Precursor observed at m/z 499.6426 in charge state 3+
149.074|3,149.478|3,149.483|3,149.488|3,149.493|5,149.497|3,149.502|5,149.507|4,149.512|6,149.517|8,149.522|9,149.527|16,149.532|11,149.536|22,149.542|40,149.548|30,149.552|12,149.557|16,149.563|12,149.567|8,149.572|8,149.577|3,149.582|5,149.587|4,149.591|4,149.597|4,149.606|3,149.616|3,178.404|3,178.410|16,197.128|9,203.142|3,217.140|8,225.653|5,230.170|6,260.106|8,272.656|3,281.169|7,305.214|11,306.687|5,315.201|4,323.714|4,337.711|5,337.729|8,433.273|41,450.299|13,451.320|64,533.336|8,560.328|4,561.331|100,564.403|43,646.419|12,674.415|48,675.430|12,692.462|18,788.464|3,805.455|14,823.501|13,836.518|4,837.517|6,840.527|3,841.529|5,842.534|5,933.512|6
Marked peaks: 451.320 [y1 +K(tmtpro)], 564.403 [y2 +L], 692.462 [y3 +Q], 823.501 [y4 +M], 433.273 [b1 +(tmtpro)-Q], 561.331 [b2 +Q], 674.415 [b3 +I], 805.455 [b4 +M], 933.512 [b5 +Q], 675.430 [y3-NH3], 533.336 [a2], 646.419 [a3], 260.106 [internal-MQ], 305.214 [cleaved tag]
Peptide candidates:
* (tmtpro)-QQIMQLK(tmtpro), 99%
Modified residues: a TMTpro tag on the N-terminus and a TMTpro tag on K7
Molecular formula: C54[13C]14H119N13[15N]4O17S
Monoisotopic mass: 1495.9042 Da
Precursor error: +1.2 ppm
Matched intensity: 51%
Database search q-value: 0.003
Source protein: Glypican-1 (GPC1, P35052)
Species: Homo sapiens
Stretches of unproven order: none

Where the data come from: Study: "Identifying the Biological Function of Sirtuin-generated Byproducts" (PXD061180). Sample source (organism): Homo sapiens. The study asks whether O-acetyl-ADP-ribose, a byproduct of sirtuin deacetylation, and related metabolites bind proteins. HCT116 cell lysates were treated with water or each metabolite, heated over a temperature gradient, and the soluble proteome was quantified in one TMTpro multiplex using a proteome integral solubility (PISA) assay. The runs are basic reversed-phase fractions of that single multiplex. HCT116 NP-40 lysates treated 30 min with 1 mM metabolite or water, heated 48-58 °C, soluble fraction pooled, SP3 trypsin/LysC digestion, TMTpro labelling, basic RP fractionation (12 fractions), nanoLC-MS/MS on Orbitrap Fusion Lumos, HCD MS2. Recorded for this sample: strain: HCT116; material: cell lysate; extract: soluble fraction after 48-58 °C heat gradient; multiplexed treatments: water control, O-acetyl-ADP-ribose, ADP-ribose, nicotinamide, NAD, AMP (1 mM each). The protease here was trypsin. Note that the data were acquired on Orbitrap Fusion Lumos with HCD fragmentation.